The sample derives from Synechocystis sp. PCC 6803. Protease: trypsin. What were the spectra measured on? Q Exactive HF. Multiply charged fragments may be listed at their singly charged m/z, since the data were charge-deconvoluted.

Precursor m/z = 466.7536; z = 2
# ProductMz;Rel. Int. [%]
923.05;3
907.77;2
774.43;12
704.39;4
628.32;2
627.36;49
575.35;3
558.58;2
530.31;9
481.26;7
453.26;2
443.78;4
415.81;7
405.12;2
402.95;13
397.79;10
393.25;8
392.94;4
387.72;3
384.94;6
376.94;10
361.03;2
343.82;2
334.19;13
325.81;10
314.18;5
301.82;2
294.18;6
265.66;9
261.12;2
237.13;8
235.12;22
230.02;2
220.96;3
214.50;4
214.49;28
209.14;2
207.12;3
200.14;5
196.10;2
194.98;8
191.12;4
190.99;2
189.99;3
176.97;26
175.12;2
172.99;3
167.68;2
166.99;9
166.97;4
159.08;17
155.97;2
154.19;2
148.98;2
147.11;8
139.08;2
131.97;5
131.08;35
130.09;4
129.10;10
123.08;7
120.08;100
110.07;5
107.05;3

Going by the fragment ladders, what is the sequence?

The precursor at m/z 466.7536, charge 2+, has a neutral mass of 931.493 Da.

From the C-terminus, the y series, with water plus one proton (19.018) as its origin:
y1 147.11: +128.09 = K
y2 294.18: +147.07 = F
y3 393.25: +99.07 = V
y4 530.31: +137.06 = H
y5 627.36: +97.05 = P
y6 774.43: +147.07 = F
What is left from the last y ion to MH+: 158.07 = perhaps A + S, or G + T (order unknown)

Combined: [158.07 Da]FPHVFK. These steps give only the mass of each gap.

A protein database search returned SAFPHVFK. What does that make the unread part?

Gap 158.07 -> SA (158.069)
The whole peptide comes to 931.492 Da, against 931.493 measured.

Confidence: 99%
Labelled peaks: 110.07 (H immonium) | 120.08 (F immonium) | 129.10 (y1-18) | 130.09 (y1-17) | 131.08 (a2) | 147.11 (y1) | 159.08 (b2) | 207.12 (int PH-28) | 209.14 (int HV-28) | 235.12 (int PH) | 237.13 (int HV) | 265.66 (y4^2) | 294.18 (y2) | 314.18 (y5^2) | 334.19 (int PHV) | 387.72 (y6^2) | 393.25 (y3) | 481.26 (int FPHV) | 530.31 (y4) | 627.36 (y5) | 774.43 (y6)